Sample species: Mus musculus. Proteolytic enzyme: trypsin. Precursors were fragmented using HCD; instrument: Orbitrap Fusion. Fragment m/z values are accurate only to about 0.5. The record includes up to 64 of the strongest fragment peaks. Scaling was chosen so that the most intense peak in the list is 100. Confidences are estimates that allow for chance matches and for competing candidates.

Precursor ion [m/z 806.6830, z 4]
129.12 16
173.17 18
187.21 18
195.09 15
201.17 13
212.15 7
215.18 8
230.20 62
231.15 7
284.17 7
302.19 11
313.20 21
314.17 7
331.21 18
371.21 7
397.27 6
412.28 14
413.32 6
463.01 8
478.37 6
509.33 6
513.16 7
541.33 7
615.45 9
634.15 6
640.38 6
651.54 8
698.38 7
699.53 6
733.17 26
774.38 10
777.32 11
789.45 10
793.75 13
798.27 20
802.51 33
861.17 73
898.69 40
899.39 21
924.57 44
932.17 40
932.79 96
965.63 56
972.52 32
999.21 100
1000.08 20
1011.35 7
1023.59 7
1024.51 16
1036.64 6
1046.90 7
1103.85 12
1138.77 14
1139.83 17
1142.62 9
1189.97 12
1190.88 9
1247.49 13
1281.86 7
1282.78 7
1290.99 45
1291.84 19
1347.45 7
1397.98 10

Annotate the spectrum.
129.12  y1-H2O
212.15  b2-H2O
230.20  b2
313.20  b3-H2O
331.21  b3
412.28  b4-H2O
463.01  y8^2+
478.37  y4
615.45  y5
634.15  y11^2+
698.38  y19^3+
733.17  y13^2+
789.45  y14^2+
793.75  y22^3+
802.51  parent-H2O^4+
861.17  y24^3+
898.69  y25^3+
924.57  y8
932.17  y26^3+
965.63  y27^3+
999.21  y28^3+
1011.35  y18^2+
1023.59  y9
1046.90  y19^2+
1103.85  y20^2+
1138.77  y10
1189.97  y22^2+
1247.49  y23^2+
1281.86  y24-H2O^2+
1290.99  y24^2+
1347.45  y25^2+
1397.98  y26^2+

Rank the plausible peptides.
* TQTVTISDTANAVKSEIPTKDVPIVHTETK: 99%

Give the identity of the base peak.
m/z 999.21 represents y28^3+, namely the last 28 residues (TVTISDTANAVKSEIPTKDVPIVHTETK), charge 3+.

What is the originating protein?
Protein 4.1 (Epb41, P48193), residues 728 to 757.